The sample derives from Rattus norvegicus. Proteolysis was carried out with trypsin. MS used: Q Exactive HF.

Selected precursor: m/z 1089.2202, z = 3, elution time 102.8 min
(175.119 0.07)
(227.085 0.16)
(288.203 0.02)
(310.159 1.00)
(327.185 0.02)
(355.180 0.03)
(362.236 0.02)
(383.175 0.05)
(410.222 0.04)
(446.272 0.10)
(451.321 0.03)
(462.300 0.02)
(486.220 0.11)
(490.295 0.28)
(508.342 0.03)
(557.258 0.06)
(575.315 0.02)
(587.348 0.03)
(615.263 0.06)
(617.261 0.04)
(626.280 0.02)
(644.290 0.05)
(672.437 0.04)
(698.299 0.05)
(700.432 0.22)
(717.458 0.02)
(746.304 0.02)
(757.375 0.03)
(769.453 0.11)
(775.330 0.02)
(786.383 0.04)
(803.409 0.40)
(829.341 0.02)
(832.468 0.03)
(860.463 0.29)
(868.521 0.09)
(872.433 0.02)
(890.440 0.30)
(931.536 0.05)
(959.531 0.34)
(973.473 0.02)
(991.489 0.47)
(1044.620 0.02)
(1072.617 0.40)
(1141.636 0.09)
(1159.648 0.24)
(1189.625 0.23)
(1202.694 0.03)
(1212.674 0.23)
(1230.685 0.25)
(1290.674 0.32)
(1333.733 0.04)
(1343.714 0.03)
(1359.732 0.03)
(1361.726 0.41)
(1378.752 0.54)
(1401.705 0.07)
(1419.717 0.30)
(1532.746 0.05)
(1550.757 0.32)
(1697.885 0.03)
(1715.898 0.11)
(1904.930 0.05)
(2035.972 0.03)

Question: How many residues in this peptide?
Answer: Length: 25 residues.

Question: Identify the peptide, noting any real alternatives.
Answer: [+304.2071]-GQPLC[+57.0215]VLSAMK[+226.0776]METVVTSPMEGTIR [0.90]

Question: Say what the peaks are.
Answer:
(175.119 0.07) y1
(227.085 0.16) unknown
(288.203 0.02) y2
(310.159 1.00) unknown
(327.185 0.02) unknown
(355.180 0.03) unknown
(362.236 0.02) b1
(383.175 0.05) unknown
(410.222 0.04) unknown
(446.272 0.10) y4
(451.321 0.03) unknown
(462.300 0.02) a2
(486.220 0.11) int(MK[+226.0776])
(490.295 0.28) b2
(508.342 0.03) unknown
(557.258 0.06) int(AMK[+226.0776])
(575.315 0.02) y5
(587.348 0.03) b3
(615.263 0.06) int(K[+226.0776]ME)
(617.261 0.04) int(MK[+226.0776]M)
(626.280 0.02) unknown
(644.290 0.05) int(SAMK[+226.0776])
(672.437 0.04) a4
(698.299 0.05) unknown
(700.432 0.22) b4
(717.458 0.02) unknown
(746.304 0.02) int(MK[+226.0776]ME)
(757.375 0.03) unknown
(769.453 0.11) unknown
(775.330 0.02) unknown
(786.383 0.04) y7-NH3
(803.409 0.40) y7
(829.341 0.02) unknown
(832.468 0.03) a5
(860.463 0.29) b5
(868.521 0.09) unknown
(872.433 0.02) y8-H2O
(890.440 0.30) y8
(931.536 0.05) a6
(959.531 0.34) b6
(973.473 0.02) y9-H2O
(991.489 0.47) y9
(1044.620 0.02) a7
(1072.617 0.40) b7
(1141.636 0.09) b8-H2O
(1159.648 0.24) b8
(1189.625 0.23) y11
(1202.694 0.03) a9
(1212.674 0.23) b9-H2O
(1230.685 0.25) b9
(1290.674 0.32) y12
(1333.733 0.04) a10
(1343.714 0.03) b10-H2O
(1359.732 0.03) unknown
(1361.726 0.41) b10
(1378.752 0.54) unknown
(1401.705 0.07) y13-H2O
(1419.717 0.30) y13
(1532.746 0.05) y14-H2O
(1550.757 0.32) y14
(1697.885 0.03) b11-H2O
(1715.898 0.11) b11
(1904.930 0.05) y15
(2035.972 0.03) y16

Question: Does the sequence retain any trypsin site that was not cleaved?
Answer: It has none.

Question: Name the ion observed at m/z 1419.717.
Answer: The peak at m/z 1419.717 is y13: the last 13 residues (ETVVTSPMEGTIR), charge 1+.

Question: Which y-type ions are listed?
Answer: y1, y2, y4, y5, y7, y8, y9, y11, y12, y13, y14, y15 and y16.